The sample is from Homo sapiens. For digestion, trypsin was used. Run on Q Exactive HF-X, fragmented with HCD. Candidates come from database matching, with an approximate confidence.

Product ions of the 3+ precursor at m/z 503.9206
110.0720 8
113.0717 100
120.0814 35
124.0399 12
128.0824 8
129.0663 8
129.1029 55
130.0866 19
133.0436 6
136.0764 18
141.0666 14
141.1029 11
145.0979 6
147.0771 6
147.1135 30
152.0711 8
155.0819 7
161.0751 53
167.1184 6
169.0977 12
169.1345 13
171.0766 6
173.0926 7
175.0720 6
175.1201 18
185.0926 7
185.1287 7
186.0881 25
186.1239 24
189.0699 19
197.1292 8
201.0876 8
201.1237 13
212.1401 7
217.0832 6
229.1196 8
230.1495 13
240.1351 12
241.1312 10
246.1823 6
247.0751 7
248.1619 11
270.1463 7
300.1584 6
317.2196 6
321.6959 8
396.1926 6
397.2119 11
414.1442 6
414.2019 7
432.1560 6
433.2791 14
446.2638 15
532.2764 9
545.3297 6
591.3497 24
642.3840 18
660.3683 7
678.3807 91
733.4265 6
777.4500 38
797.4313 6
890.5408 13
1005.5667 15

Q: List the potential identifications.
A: GMGGAMDLVSSAK[Carbamidomethyl]TK 90%

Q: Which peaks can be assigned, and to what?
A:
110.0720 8 unassigned
113.0717 100 unassigned
120.0814 35 unassigned
124.0399 12 unassigned
128.0824 8 unassigned
129.0663 8 unassigned
129.1029 55 y1-H2O
130.0866 19 y1-NH3
133.0436 6 unassigned
136.0764 18 unassigned
141.0666 14 unassigned
141.1029 11 unassigned
145.0979 6 unassigned
147.0771 6 unassigned
147.1135 30 y1
152.0711 8 unassigned
155.0819 7 unassigned
161.0751 53 a2
167.1184 6 unassigned
169.0977 12 unassigned
169.1345 13 unassigned
171.0766 6 unassigned
173.0926 7 unassigned
175.0720 6 unassigned
175.1201 18 unassigned
185.0926 7 unassigned
185.1287 7 unassigned
186.0881 25 int. GGA
186.1239 24 unassigned
189.0699 19 b2
197.1292 8 unassigned
201.0876 8 unassigned
201.1237 13 unassigned
212.1401 7 unassigned
217.0832 6 unassigned
229.1196 8 unassigned
230.1495 13 y2-H2O
240.1351 12 unassigned
241.1312 10 unassigned
246.1823 6 unassigned
247.0751 7 unassigned
248.1619 11 y2
270.1463 7 unassigned
300.1584 6 unassigned
317.2196 6 unassigned
321.6959 8 unassigned
396.1926 6 unassigned
397.2119 11 unassigned
414.1442 6 unassigned
414.2019 7 unassigned
432.1560 6 unassigned
433.2791 14 y3
446.2638 15 unassigned
532.2764 9 unassigned
545.3297 6 unassigned
591.3497 24 y5
642.3840 18 unassigned
660.3683 7 y6-H2O
678.3807 91 y6
733.4265 6 unassigned
777.4500 38 y7
797.4313 6 unassigned
890.5408 13 y8
1005.5667 15 y9

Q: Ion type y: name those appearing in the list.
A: y1, y2, y3, y5, y6, y7, y8 and y9.

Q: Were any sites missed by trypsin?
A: No missed sites.

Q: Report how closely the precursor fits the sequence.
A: With a calculated m/z of 503.9182, the error comes to +4.8 ppm.

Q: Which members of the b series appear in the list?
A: b2.